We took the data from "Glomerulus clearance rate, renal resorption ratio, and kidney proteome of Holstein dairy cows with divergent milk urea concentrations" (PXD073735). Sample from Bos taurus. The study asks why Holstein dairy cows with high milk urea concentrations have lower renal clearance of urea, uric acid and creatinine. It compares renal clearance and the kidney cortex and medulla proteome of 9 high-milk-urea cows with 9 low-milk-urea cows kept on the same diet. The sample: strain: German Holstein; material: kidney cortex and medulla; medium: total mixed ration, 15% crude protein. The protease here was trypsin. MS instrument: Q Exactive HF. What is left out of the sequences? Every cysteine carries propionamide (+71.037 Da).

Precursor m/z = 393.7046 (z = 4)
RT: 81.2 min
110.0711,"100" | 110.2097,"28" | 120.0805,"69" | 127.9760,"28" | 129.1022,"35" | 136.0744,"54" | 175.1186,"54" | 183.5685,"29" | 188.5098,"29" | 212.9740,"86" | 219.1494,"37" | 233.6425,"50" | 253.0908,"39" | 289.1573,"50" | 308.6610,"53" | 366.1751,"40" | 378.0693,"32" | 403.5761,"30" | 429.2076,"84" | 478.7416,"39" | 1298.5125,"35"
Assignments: {"y1": 175.1186, "y3^2": 233.6425, "y6^2": 429.2076, "y7^2": 478.7416, "b2": 253.0908, "b3": 366.1751, "b5^2": 308.6610, "y4-18^2": 289.1573, "imm(H)": 110.0711, "imm(F)": 120.0805, "imm(Y)": 136.0744}
Candidates, best first:
1. N[Deamidated]HLLHVFDEYKR, 98%
Formula: C72H106N20O20 | Calculated mass: 1570.7892 Da | Mass error: +0.0 ppm | Share of listed intensity explained: 63% | Bonds covered: 6 of 11 | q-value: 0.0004 | Protein's organism: Bos taurus | Measured neutral mass: 1570.789 Da